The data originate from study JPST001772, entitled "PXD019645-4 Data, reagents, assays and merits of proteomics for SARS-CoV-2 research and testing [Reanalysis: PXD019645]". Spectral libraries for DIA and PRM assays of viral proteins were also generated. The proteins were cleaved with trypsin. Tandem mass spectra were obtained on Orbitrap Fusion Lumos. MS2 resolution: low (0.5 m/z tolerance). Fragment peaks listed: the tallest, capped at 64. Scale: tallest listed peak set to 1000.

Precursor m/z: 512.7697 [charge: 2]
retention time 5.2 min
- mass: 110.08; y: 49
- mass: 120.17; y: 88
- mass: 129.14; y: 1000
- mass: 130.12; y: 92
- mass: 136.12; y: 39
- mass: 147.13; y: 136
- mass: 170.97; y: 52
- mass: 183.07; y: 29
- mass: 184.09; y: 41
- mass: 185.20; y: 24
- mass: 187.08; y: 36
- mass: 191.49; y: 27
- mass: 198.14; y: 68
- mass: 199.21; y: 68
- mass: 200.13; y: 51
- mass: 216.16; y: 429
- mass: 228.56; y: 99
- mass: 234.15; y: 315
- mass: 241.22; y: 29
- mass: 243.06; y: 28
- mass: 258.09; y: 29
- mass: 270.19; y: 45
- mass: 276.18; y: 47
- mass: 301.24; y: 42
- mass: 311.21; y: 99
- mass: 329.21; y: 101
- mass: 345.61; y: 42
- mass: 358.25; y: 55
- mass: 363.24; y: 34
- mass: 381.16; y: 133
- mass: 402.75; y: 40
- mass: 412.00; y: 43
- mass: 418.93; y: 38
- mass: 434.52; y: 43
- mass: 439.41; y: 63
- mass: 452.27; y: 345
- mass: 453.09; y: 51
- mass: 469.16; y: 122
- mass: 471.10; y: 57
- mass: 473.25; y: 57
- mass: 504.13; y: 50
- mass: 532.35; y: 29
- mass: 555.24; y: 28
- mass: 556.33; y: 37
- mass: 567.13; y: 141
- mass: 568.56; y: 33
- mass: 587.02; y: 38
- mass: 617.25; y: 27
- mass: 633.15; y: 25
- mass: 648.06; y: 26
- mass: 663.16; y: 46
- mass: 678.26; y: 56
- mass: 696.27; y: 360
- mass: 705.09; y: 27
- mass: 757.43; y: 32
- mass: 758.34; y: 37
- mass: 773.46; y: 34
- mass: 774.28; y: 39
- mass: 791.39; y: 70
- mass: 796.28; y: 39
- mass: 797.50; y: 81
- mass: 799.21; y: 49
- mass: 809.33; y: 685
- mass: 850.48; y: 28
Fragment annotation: 129.14 y1-H2O | 809.33 y7 | 216.16 b2 | 696.27 y6 | 452.27 y4 | 234.15 y2 | 567.13 y5 | 147.13 y1 | 381.16 y3 | 469.16 y8 2+ | 329.21 b3 | 311.21 b3-H2O | 120.17 Imm-F | 198.14 b2-H2O | 678.26 y6-H2O | 453.09 y4 iso1 | 301.24 a3 | 774.28 b7-NH3 | 556.33 b5-NH3 | 773.46 b7-H2O | 363.24 y3-H2O | 555.24 b5-H2O
ID: SKIEDAFSK - 0.99
Modified residues: none
Theoretical neutral mass: 1023.5237 Da
Precursor error: +1.1 ppm
Share of listed intensity explained: 70%
Bonds covered: 8 of 8
Order taken from the database: none